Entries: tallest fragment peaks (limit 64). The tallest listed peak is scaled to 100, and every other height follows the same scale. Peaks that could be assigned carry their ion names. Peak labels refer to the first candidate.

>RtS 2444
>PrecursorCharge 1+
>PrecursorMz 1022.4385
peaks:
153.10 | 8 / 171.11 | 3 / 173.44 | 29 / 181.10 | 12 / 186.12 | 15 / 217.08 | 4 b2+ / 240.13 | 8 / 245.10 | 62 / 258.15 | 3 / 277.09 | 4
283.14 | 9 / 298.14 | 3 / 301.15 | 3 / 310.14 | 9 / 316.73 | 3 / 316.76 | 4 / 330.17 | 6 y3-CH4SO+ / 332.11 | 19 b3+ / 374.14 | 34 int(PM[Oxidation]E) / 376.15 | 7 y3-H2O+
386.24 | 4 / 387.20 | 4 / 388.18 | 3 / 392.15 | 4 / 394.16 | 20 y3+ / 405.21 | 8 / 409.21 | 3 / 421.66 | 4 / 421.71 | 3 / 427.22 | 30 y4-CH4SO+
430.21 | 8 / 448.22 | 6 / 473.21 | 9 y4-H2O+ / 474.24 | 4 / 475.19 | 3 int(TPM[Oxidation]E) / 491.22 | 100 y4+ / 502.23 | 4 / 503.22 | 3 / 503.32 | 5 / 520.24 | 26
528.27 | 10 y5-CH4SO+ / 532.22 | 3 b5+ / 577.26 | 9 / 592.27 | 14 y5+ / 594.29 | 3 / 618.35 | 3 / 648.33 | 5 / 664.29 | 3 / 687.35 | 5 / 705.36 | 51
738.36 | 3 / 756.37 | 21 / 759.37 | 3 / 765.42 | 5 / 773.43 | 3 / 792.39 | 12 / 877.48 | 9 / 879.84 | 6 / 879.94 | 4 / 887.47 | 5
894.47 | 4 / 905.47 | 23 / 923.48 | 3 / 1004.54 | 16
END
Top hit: SEDVTPM[Oxidation]EV (99%)
PTMs: oxidation on M7; Formula: C41H67N9O19S; Calculated monoisotopic mass: 1021.4274 Da; Explained intensity: 36%; Backbone bonds with an ion: 5 of 8; Taxon: Homo sapiens; Residues the ladder does not order: S1-E2, M7-V9
Likely co-fragmented peptide: KEFDGKSLV, 1+, precursor 1022.56. Ions: b2+ 258.15, b3+ 405.21, y5+ 503.32, b4+ 520.24, b5+ 577.26, b6+ 705.36, y7+ 765.42, b7+ 792.39, b8+ 905.47

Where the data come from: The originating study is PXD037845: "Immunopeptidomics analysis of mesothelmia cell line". The origin of the sample is Homo sapiens. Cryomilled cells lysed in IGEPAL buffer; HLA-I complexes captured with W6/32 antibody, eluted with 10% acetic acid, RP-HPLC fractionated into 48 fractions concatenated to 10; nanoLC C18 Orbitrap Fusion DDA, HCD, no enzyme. Enzyme: none (no digestion step). The instrument used was Orbitrap Fusion.